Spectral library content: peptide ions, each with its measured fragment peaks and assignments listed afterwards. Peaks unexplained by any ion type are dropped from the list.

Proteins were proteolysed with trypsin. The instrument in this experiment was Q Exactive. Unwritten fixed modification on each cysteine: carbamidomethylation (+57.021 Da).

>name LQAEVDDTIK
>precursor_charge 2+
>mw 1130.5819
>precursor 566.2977
173.0919:6% internal AE-CO
201.0861:11% internal AE
225.1234:27% b2-NH3+
242.1497:48% b2+
313.1857:23% b3+
361.2442:12% y3+
476.2740:11% y4+
500.7513:14% y9-H2O++
591.2977:34% y5+
690.3658:30% y6+
890.4499:100% y8+
1001.4783:22% y9-NH3+
Confidence: 0.99

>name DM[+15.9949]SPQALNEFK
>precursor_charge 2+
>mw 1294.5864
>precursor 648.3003
198.1242:6% internal PQ-CO
199.0711:24% b2-CH4SO+
226.1185:22% internal PQ
244.0934:11% internal NE
263.0694:100% b2+
286.1043:26% b3-CH4SO+
294.1809:35% y2+
297.1552:18% internal PQA
332.0908:13% b3-H2O+
350.1012:27% b3+
384.1880:9% internal SPQA
391.1618:6% internal NEF
405.2131:7% y3-H2O+
410.2409:7% internal PQAL
423.2253:10% y3+
465.2432:8% y8-NH3++
473.7538:31% y8++
508.2640:13% y9-H2O++
520.2418:6% y4-NH3+
537.2664:35% y4+
650.3491:25% y5+
653.3235:12% internal PQALNE
721.3854:47% y6+
832.4247:15% y7-NH3+
849.4427:14% y7+
929.4738:11% y8-NH3+
946.4986:84% y8+
1033.5317:46% y9+
Confidence: 0.99

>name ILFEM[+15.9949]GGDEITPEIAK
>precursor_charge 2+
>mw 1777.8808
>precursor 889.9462
199.1796:48% a2+
218.1496:34% y2+
227.1016:14% internal PE
227.1741:56% b2+
249.1211:9% internal FE-CO
277.1150:14% internal FE
331.2350:9% y3+
340.1836:9% internal PEI
411.2223:9% internal PEIA
424.1513:17% internal FEM[+15.9949]
557.3279:100% y5+
658.3745:42% y6+
771.4557:12% y7+
1129.5687:42% y11+
1276.6086:12% y12+
Confidence: 0.99